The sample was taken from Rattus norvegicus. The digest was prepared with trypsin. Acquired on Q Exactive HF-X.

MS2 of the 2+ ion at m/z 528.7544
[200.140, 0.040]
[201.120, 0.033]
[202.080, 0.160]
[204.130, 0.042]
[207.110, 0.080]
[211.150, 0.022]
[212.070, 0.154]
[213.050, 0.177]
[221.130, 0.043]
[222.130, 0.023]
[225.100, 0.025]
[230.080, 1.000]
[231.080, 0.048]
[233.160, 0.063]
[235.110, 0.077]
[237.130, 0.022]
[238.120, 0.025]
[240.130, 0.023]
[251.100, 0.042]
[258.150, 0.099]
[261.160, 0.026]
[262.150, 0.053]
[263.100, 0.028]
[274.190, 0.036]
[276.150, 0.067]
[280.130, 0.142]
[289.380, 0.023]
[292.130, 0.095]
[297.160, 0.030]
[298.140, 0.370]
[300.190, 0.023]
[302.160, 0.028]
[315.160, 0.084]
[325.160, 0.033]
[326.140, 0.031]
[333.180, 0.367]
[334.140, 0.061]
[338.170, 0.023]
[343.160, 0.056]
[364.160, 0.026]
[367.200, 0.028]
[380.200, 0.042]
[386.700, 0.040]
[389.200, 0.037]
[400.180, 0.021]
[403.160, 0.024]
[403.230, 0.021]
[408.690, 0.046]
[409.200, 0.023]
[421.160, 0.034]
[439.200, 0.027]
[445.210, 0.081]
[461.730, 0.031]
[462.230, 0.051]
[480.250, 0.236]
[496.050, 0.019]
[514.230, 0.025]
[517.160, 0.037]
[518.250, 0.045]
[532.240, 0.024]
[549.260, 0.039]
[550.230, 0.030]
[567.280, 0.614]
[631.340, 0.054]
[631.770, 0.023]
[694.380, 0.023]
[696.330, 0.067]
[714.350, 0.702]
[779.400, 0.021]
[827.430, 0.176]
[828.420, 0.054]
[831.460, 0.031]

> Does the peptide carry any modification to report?
None to report.

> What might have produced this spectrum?
DNIFSFGEK
ID confidence: 0.99

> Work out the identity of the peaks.
b2 at 230.080; y6 at 714.350; y5 at 567.280; y3 at 333.180; y4 at 480.250; b2-NH3 at 213.050; y7 at 827.430; a2 at 202.080; b2-H2O at 212.070; y2-H2O at 258.150; SFG internal at 292.130; a3 at 315.160; FS internal at 235.110; y2 at 276.150; y6-H2O at 696.330; FGE internal at 334.140; b3 at 343.160; y4-H2O at 462.230; y5-H2O at 549.260; b3-NH3 at 326.140; FSFG internal at 439.200; IF internal at 261.160

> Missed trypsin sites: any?
No missed cleavages.

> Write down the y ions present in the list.
y2, y3, y4, y5, y6 and y7.

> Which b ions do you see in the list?
b2 and b3.